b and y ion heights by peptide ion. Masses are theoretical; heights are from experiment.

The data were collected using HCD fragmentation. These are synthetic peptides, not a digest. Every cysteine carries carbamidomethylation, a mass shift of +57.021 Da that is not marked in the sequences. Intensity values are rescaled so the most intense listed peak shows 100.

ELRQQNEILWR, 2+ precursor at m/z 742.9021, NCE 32
> 175.119[43] y1
> 361.198[14] y2
> 399.235[14] b3
> 474.282[14] y3
> 587.366[21] y4
> 678.381[100] y10^2
> 830.452[7] y6
> 898.438[21] b7
> 958.510[7] y7
> 1011.522[14] b8
> 1086.569[14] y8
> 1124.606[21] b9
> 1310.685[7] b10

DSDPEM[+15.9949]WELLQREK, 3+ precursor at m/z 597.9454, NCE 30
> 147.113[8] y1
> 203.066[20] b2
> 276.155[1] y2
> 318.093[7] b3
> 337.203[2] y5^2
> 393.745[2] y6^2
> 432.257[4] y3
> 551.306[4] y8^2
> 560.315[10] y4
> 624.824[12] y9^2
> 673.399[9] y5
> 689.345[11] y10^2
> 737.872[100] y11^2
> 786.483[7] y6
> 795.385[28] y12^2
> 838.901[2] y13^2
> 915.526[3] y7
> 1101.605[5] y8

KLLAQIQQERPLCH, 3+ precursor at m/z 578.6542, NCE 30
> 156.077[75] y1
> 242.186[15] b2
> 316.107[14] y2
> 341.676[3] y5^2
> 355.270[10] b3
> 470.227[3] y7^2
> 526.244[19] y4
> 534.256[6] y8^2
> 554.366[6] b5
> 590.798[19] y9^2
> 604.859[8] b10^2
> 654.828[21] y10^2
> 667.450[5] b6
> 682.345[11] y5
> 690.346[65] y11^2
> 709.928[8] b12^2
> 746.888[100] y12^2
> 789.943[25] b13^2
> 803.430[47] y13^2
> 811.388[10] y6
> 939.447[21] y7
> 1067.505[25] y8
> 1180.589[12] y9
> 1379.685[3] y11

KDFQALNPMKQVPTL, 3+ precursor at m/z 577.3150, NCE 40
> 132.102[100] y1
> 233.150[51] y2
> 244.129[36] b2
> 295.650[5] b5^2
> 330.202[82] y3
> 391.198[13] b3
> 409.214[14] b7^2
> 429.271[7] y4
> 457.740[5] b8^2
> 519.256[26] b4
> 523.260[4] b9^2
> 587.308[8] b10^2
> 590.293[86] b5
> 651.337[29] b11^2
> 670.374[4] y12^2
> 700.871[9] b12^2
> 703.377[46] b6
> 817.420[55] b7
> 913.518[8] y8
> 914.473[5] b8
> 1045.514[16] b9
> 1173.609[9] b10